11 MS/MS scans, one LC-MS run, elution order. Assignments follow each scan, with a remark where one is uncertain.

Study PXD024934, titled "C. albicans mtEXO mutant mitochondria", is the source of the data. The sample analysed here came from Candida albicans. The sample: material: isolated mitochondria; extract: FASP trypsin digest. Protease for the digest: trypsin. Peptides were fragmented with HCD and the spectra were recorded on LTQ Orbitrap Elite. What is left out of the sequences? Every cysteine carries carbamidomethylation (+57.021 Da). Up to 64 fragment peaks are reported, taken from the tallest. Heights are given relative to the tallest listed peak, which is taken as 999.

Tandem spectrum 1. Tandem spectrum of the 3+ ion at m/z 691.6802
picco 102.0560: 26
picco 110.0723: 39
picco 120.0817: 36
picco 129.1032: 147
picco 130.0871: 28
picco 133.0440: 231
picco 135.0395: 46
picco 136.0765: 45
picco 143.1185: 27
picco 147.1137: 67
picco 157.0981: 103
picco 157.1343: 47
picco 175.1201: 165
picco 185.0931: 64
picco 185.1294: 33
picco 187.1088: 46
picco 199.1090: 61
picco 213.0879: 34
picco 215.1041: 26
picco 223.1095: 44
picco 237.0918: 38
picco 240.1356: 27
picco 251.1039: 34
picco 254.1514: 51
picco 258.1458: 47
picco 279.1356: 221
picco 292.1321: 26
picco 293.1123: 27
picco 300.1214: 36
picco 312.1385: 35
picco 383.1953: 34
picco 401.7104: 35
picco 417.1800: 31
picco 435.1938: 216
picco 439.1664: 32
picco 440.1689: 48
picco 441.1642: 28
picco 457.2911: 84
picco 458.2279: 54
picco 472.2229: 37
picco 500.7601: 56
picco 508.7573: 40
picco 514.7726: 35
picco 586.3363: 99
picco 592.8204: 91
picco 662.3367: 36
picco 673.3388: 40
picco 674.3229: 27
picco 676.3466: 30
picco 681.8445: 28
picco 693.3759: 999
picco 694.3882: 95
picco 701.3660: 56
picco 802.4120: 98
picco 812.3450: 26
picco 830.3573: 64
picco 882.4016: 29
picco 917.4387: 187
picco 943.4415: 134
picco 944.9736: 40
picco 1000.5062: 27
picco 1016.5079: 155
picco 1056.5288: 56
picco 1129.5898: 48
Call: SPDGSEKEIIVDTDEGPRK picked at isotope +1 (99%)
Mods: none; Calculated mass: 2071.0069 Da; Cleavages seen: 12 of 18
What each peak is: {"Imm-E": 102.0560, "y1-H2O": 129.1032, "y1-NH3": 130.0871, "y1": 147.1137, "a2": 157.0981, "b2": 185.0931, "b3": 300.1214, "y7²⁺": 401.7104, "y4": 457.2911, "b9²⁺": 472.2229, "y9²⁺": 508.7573, "y5": 586.3363, "y18³⁺": 662.3367, "y6": 701.3660, "y7": 802.4120, "b8-H2O": 812.3450, "b8": 830.3573, "y8": 917.4387, "b9": 943.4415, "y9": 1016.5079, "b10": 1056.5288, "y10": 1129.5898}

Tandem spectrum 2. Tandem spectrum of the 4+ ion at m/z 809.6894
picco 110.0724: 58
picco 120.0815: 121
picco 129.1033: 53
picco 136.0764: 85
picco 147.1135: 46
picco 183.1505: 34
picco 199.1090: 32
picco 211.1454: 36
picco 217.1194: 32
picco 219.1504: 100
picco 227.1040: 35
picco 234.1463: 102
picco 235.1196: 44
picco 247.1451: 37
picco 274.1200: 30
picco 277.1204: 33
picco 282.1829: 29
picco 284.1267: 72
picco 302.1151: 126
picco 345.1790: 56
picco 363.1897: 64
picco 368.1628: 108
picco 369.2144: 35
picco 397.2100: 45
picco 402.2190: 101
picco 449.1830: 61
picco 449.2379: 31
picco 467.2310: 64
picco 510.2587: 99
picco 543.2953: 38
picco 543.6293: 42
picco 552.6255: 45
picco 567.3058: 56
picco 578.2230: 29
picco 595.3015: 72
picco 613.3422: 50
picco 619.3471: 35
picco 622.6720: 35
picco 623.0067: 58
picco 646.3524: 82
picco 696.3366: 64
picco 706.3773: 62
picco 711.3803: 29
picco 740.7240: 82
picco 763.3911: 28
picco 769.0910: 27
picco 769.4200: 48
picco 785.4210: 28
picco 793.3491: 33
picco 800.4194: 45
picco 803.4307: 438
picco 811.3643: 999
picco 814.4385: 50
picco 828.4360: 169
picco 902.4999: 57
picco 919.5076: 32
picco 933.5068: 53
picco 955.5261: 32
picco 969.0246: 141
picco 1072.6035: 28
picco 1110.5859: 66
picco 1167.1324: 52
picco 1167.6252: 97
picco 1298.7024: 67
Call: FVGGPHPAPKPHAAGPHPLAPEGLVPSGLNSTK picked at isotope +1 (99%)
Mods: none; Calculated mass: 3233.7098 Da; Cleavages seen: 15 of 32
What each peak is: {"Imm-H": 110.0724, "Imm-F": 120.0815, "y1-H2O": 129.1033, "y1": 147.1135, "internal-PL-CO": 183.1505, "internal-PE-CO": 199.1090, "internal-PL": 211.1454, "a2": 219.1504, "internal-PE": 227.1040, "internal-PH": 235.1196, "b2": 247.1451, "internal-PLA": 282.1829, "internal-PEG": 284.1267, "y7-NH3²⁺": 345.1790, "internal-PEGL": 397.2100, "y8²⁺": 402.2190, "y4": 449.2379, "b17³⁺": 552.6255, "a6": 567.3058, "b6": 595.3015, "y6": 619.3471, "b19³⁺": 622.6720, "b19³⁺ isotope": 623.0067, "b20³⁺": 646.3524, "y7": 706.3773, "b15²⁺": 711.3803, "b23³⁺": 740.7240, "b8": 763.3911, "y8-H2O": 785.4210, "y8": 803.4307, "b17²⁺": 828.4360, "y9": 902.4999, "b19²⁺": 933.5068, "b20²⁺": 969.0246, "y11": 1072.6035, "b23²⁺": 1110.5859, "b24²⁺": 1167.1324, "b24²⁺ isotope": 1167.6252, "y13": 1298.7024}

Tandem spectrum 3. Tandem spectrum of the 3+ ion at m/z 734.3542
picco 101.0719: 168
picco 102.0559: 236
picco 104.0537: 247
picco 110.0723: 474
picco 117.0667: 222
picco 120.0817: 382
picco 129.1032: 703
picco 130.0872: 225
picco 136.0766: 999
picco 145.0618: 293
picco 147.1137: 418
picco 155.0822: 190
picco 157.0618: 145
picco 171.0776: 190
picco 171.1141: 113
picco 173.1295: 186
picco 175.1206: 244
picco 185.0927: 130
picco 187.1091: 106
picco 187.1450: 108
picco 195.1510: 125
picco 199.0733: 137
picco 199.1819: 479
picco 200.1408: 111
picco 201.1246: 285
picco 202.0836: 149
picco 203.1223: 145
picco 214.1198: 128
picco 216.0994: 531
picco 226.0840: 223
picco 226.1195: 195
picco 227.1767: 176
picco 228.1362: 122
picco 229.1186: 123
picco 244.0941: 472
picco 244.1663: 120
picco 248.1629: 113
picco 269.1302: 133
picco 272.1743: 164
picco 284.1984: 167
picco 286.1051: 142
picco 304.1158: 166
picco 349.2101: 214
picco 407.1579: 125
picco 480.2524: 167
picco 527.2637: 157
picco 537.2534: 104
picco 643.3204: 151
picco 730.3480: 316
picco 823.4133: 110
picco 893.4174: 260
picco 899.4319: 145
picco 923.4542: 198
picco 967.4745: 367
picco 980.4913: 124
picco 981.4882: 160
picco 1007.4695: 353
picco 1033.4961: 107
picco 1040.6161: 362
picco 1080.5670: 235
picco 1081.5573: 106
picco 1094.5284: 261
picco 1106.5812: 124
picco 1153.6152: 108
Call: SGGGTVVHDLGNVNYSYMTTK picked at isotope +1 (99%)
Mods: none; Calculated mass: 2199.0266 Da; Cleavages seen: 12 of 20
What each peak is: {"Imm-M": 104.0537, "Imm-H": 110.0723, "a2": 117.0667, "y1-H2O": 129.1032, "y1-NH3": 130.0872, "Imm-Y": 136.0766, "b2": 145.0618, "y1": 147.1137, "b3": 202.0836, "internal-GGT": 216.0994, "y2": 248.1629, "y3": 349.2101, "y4": 480.2524, "y5": 643.3204, "y6": 730.3480, "y7": 893.4174, "b10": 923.4542, "b11": 980.4913, "b11 isotope": 981.4882, "b12": 1094.5284}

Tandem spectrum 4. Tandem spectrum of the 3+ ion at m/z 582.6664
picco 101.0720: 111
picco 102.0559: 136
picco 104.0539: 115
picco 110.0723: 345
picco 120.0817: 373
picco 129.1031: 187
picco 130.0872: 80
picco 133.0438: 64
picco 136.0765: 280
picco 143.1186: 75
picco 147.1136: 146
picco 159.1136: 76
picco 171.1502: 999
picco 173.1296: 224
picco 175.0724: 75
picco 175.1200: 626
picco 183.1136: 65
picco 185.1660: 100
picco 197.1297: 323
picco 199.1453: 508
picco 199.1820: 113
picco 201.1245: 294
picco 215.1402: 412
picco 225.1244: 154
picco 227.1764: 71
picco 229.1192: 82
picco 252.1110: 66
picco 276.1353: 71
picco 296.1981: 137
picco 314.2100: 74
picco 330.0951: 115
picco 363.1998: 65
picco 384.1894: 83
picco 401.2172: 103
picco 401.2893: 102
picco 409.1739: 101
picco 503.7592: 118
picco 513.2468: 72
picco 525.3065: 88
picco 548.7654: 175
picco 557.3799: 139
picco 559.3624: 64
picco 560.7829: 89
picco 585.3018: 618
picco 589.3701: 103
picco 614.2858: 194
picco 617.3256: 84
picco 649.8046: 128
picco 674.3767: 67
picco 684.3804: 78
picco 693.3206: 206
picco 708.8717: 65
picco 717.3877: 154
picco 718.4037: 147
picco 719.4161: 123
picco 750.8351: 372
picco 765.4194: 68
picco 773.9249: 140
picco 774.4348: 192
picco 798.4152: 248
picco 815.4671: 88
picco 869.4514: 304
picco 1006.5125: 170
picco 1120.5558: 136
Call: VVLSILNHANVPSPER picked at isotope +1 (99%)
Mods: none; Calculated mass: 1743.9632 Da; Cleavages seen: 10 of 15
What each peak is: {"Imm-E": 102.0559, "Imm-H": 110.0723, "a2": 171.1502, "internal-LS-CO": 173.1296, "y1": 175.1200, "internal-LS-H2O": 183.1136, "internal-VP": 197.1297, "b2": 199.1453, "internal-IL-CO": 199.1820, "internal-LS": 201.1245, "internal-IL": 227.1764, "internal-NH": 252.1110, "internal-LSI-H2O": 296.1981, "internal-LSI": 314.2100, "y3-NH3": 384.1894, "y3": 401.2172, "y9²⁺": 503.7592, "y10²⁺": 560.7829, "y5": 585.3018, "y11²⁺": 617.3256, "y13-NH3²⁺": 708.8717, "y13²⁺": 717.3877, "y14-NH3²⁺": 765.4194, "y14²⁺": 773.9249, "y7": 798.4152, "y8": 869.4514, "y9": 1006.5125, "y10": 1120.5558}

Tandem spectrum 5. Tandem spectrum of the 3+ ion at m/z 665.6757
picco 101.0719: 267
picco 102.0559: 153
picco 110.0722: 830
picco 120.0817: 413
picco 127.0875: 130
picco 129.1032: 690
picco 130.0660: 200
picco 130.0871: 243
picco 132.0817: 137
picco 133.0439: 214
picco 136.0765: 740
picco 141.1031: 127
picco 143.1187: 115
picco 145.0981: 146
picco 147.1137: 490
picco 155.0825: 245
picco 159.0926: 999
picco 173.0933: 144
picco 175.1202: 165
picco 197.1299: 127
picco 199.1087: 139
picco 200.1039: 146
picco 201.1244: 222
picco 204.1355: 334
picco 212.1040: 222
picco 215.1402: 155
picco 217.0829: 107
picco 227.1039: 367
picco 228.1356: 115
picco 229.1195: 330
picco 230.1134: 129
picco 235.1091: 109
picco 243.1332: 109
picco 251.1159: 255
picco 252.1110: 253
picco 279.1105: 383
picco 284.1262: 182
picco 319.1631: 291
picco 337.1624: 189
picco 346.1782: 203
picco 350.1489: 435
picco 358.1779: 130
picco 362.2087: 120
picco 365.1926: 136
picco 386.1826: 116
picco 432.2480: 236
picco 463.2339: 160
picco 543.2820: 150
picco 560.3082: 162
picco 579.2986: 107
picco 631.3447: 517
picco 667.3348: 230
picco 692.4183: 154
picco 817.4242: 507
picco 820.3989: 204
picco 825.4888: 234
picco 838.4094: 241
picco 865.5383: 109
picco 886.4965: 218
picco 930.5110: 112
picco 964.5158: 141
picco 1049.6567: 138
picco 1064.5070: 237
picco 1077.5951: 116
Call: QAHIETTGPEIWAQLDGK picked at isotope +1 (99%)
Mods: none; Calculated mass: 1992.9905 Da; Cleavages seen: 11 of 17
What each peak is: {"a1": 101.0719, "Imm-E": 102.0559, "Imm-H": 110.0722, "y1-H2O": 129.1032, "y1-NH3": 130.0871, "y1": 147.1137, "Imm-W": 159.0926, "b2": 200.1039, "y2": 204.1355, "internal-GPE": 284.1262, "y3": 319.1631, "b3": 337.1624, "internal-WAQ": 386.1826, "y4": 432.2480, "y5-NH3": 543.2820, "y5": 560.3082, "y6": 631.3447, "y7": 817.4242, "b8-H2O": 820.3989, "b8": 838.4094, "y8": 930.5110, "b10": 1064.5070}

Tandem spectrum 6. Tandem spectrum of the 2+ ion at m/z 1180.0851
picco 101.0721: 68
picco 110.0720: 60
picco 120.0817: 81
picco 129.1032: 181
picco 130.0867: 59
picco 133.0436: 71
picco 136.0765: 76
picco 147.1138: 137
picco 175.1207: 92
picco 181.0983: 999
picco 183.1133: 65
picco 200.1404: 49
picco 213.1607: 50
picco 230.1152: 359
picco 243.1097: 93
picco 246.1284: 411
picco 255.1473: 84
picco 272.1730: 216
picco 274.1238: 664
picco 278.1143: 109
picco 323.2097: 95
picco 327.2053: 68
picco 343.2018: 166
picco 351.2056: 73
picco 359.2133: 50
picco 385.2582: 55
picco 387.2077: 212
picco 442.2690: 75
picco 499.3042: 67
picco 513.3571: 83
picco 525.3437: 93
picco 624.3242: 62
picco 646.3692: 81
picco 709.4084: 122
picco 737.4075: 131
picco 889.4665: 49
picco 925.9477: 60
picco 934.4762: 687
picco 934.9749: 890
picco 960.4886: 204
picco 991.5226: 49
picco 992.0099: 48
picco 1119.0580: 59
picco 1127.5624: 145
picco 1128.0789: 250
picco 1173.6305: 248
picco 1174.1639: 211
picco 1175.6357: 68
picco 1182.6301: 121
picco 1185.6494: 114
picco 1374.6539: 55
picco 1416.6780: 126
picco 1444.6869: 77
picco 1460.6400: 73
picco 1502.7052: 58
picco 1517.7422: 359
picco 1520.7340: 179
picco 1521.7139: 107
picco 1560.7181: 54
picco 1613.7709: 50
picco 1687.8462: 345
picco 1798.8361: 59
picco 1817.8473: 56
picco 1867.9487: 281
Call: TQIVVEQTSTEQEYDAFLEK picked at isotope +1 (50%)
What each peak is: {"Imm-Q": 101.0721, "Imm-F": 120.0817, "y1-H2O": 129.1032, "y1-NH3": 130.0867, "Imm-Y": 136.0765, "y1": 147.1138, "b2": 230.1152, "b3": 343.2018, "b4": 442.2690, "y13": 1560.7181}

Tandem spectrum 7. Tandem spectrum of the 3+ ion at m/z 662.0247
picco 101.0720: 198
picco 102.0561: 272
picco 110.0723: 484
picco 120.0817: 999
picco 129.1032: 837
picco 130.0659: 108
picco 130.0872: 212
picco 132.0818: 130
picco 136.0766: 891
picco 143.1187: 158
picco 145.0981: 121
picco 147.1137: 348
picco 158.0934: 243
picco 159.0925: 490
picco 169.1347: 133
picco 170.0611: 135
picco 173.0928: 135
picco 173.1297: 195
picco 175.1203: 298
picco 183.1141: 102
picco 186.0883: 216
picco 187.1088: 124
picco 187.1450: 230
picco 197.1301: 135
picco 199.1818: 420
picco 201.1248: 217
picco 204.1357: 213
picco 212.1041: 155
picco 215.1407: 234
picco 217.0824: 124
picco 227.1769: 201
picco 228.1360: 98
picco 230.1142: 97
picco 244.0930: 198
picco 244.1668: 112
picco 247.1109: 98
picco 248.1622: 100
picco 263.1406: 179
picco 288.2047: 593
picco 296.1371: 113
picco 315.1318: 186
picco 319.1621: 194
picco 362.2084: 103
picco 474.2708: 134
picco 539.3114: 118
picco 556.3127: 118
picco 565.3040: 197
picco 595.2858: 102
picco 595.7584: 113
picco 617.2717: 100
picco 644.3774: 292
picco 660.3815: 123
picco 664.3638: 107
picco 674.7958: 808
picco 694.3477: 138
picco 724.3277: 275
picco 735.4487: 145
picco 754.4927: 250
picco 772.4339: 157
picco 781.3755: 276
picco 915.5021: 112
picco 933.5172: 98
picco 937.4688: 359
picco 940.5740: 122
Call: IKDQAIYTIGVSEFVDGK picked at isotope +1 (99%)
Mods: none; Calculated mass: 1982.0361 Da; Cleavages seen: 9 of 17
What each peak is: {"Imm-Q": 101.0720, "Imm-E": 102.0561, "Imm-F": 120.0817, "y1-H2O": 129.1032, "y1-NH3": 130.0872, "Imm-Y": 136.0766, "y1": 147.1137, "y2-NH3": 187.1088, "y2": 204.1357, "internal-DQA": 315.1318, "y3": 319.1621, "b5": 556.3127, "y5": 565.3040, "y6": 694.3477, "y7": 781.3755, "b8-H2O": 915.5021, "b8": 933.5172, "y9": 937.4688}

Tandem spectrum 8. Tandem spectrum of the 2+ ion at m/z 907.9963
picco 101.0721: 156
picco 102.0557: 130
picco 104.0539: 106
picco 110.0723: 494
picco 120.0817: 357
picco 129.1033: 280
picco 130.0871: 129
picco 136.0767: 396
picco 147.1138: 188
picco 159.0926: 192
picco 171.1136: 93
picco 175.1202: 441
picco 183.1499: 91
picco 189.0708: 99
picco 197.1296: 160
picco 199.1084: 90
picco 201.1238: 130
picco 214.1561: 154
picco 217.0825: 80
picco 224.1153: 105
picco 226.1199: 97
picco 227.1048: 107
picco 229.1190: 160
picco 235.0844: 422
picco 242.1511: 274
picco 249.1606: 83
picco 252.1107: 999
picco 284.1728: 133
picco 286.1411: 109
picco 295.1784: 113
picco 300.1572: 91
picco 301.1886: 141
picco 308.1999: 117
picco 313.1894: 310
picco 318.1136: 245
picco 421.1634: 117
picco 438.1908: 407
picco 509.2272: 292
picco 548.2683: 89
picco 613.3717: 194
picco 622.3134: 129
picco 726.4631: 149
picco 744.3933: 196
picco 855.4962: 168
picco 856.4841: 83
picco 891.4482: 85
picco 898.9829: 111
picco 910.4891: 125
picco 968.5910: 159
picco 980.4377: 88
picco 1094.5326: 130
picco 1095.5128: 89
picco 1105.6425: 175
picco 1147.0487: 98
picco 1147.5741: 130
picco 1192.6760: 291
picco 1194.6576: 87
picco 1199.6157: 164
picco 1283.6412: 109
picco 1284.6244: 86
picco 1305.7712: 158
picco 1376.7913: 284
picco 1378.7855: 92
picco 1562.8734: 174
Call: NHWALSHLELPLLDR picked at isotope +1 (99%)
Mods: none; Calculated mass: 1812.9635 Da; Cleavages seen: 10 of 14
What each peak is: {"Imm-E": 102.0557, "Imm-H": 110.0723, "Imm-W": 159.0926, "y1": 175.1202, "internal-LS": 201.1238, "a2": 224.1153, "internal-LD": 229.1190, "b2-NH3": 235.0844, "b2": 252.1107, "b3-NH3": 421.1634, "b3": 438.1908, "b4": 509.2272, "y5": 613.3717, "b5": 622.3134, "y6": 726.4631, "y7": 855.4962, "precursor-NH3²⁺": 898.9829, "y8": 968.5910, "y9": 1105.6425, "y10": 1192.6760, "y11": 1305.7712, "y12": 1376.7913, "y13": 1562.8734}

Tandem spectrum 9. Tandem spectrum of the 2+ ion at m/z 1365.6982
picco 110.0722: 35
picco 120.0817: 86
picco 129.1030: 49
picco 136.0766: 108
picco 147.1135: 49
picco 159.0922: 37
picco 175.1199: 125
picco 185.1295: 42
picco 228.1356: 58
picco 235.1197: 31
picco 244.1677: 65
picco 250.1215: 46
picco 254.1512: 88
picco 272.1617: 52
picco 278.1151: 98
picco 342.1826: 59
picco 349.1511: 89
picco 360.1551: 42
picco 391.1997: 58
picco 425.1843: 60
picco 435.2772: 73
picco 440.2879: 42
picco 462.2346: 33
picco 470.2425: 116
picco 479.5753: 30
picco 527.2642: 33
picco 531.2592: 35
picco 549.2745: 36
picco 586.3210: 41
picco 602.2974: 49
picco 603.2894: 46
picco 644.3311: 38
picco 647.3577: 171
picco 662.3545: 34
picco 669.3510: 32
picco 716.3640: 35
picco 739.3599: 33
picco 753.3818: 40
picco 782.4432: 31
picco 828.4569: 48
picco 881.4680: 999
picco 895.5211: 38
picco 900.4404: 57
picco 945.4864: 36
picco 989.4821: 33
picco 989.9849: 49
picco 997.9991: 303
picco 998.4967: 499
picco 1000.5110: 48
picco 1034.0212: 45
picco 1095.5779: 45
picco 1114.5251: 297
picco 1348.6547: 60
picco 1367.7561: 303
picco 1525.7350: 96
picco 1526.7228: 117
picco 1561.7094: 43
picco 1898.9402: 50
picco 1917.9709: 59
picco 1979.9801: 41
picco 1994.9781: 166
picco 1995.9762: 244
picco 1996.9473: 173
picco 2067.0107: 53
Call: IASINYAPPFQ(deam)GPFEVDPHPDFIR picked at isotope +2 (50%); or IASINYAPPFQGPFEVDPHPDFIR picked at isotope +3 (40%)
What each peak is for the first candidate: {"Imm-H": 110.0722, "Imm-F": 120.0817, "Imm-Y": 136.0766, "y1": 175.1199, "b2": 185.1295, "internal-IN": 228.1356, "internal-PH": 235.1197, "a3": 244.1677, "internal-NY-CO": 250.1215, "b3-H2O": 254.1512, "b3": 272.1617, "internal-NY": 278.1151, "internal-PPF": 342.1826, "internal-NYA": 349.1511, "internal-PDF": 360.1551, "internal-INY": 391.1997, "y3": 435.2772, "internal-INYA": 462.2346, "y5": 647.3577, "b6": 662.3545, "b7-NH3": 716.3640, "y7": 881.4680, "y17-H2O²⁺": 989.4821, "y17-NH3²⁺": 989.9849, "y17²⁺": 998.4967, "y18²⁺": 1034.0212, "y9": 1095.5779, "y13": 1525.7350, "y16": 1898.9402, "y17": 1995.9762, "y18": 2067.0107}

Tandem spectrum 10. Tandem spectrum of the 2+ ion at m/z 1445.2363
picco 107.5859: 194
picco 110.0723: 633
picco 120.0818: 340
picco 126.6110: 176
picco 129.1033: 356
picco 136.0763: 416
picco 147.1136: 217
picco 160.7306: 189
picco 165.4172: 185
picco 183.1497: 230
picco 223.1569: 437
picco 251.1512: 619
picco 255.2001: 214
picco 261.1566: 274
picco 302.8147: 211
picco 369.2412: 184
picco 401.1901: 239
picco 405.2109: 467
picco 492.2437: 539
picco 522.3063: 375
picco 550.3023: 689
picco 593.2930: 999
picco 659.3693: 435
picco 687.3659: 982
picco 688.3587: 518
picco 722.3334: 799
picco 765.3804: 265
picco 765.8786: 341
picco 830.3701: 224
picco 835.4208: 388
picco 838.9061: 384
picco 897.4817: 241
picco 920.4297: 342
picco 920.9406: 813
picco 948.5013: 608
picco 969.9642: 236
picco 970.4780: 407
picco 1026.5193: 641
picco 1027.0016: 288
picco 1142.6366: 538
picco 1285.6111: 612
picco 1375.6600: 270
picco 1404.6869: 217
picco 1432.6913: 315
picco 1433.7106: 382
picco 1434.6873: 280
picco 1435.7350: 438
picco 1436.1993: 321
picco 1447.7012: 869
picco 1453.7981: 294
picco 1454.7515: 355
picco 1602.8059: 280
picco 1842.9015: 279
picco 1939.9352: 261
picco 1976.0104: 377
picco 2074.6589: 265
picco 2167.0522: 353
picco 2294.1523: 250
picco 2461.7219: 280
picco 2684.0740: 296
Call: HLGLEHPIESGDFPFYVLIETSGSNK picked at isotope +3 (99%)
Mods: none; Calculated mass: 2885.4236 Da; Cleavages seen: 18 of 25
What each peak is: {"Imm-H": 110.0723, "Imm-F": 120.0818, "y1-H2O": 129.1033, "Imm-Y": 136.0763, "y1": 147.1136, "a2": 223.1569, "b2": 251.1512, "y2": 261.1566, "y4": 405.2109, "y5": 492.2437, "a5": 522.3063, "b5": 550.3023, "y6": 593.2930, "a6": 659.3693, "b6": 687.3659, "y7": 722.3334, "b14²⁺": 765.3804, "b14²⁺ isotope": 765.8786, "y8": 835.4208, "b15²⁺": 838.9061, "b8": 897.4817, "b16²⁺": 920.4297, "y9": 948.5013, "b17²⁺": 969.9642, "b9": 1026.5193, "b12": 1285.6111, "a13": 1404.6869, "b13": 1432.6913, "y13": 1454.7515, "y17-H2O": 1842.9015, "b20": 2294.1523}

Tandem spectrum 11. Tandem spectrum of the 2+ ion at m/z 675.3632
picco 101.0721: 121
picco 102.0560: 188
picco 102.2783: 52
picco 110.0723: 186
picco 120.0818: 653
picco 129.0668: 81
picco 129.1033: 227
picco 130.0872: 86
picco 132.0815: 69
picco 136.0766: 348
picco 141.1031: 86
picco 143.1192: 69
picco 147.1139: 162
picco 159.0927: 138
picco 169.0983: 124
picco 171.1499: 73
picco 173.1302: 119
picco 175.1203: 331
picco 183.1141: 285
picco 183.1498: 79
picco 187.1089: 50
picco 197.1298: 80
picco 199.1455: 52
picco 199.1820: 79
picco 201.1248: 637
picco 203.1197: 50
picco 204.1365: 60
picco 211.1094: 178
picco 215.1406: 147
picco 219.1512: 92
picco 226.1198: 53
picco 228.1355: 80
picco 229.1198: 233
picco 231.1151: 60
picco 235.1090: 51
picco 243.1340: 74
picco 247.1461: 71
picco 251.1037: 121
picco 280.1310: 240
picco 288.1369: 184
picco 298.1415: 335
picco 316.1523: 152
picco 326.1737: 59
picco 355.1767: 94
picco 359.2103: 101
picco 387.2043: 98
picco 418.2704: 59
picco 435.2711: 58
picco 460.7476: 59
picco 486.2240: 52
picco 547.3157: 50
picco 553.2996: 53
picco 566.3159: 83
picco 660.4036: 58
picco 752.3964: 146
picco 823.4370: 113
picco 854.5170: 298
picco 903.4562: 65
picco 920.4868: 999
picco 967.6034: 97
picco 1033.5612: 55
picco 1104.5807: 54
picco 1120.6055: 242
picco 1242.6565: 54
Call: EVSLPAWMFLR picked at isotope +1 (99%)
Mods: none; Calculated mass: 1347.7009 Da; Cleavages seen: 8 of 10
What each peak is: {"a1": 102.0560, "Imm-F": 120.0818, "internal-PA-CO": 141.1031, "Imm-W": 159.0927, "internal-PA": 169.0983, "y1": 175.1203, "internal-VS": 187.1089, "a2": 201.1248, "b2-H2O": 211.1094, "b2": 229.1198, "b3-H2O": 298.1415, "b3": 316.1523, "internal-PAW": 355.1767, "y3": 435.2711, "y7²⁺": 460.7476, "internal-PAWM": 486.2240, "y4": 566.3159, "y5": 752.3964, "y6": 823.4370, "y7-NH3": 903.4562, "y7": 920.4868, "y9": 1120.6055}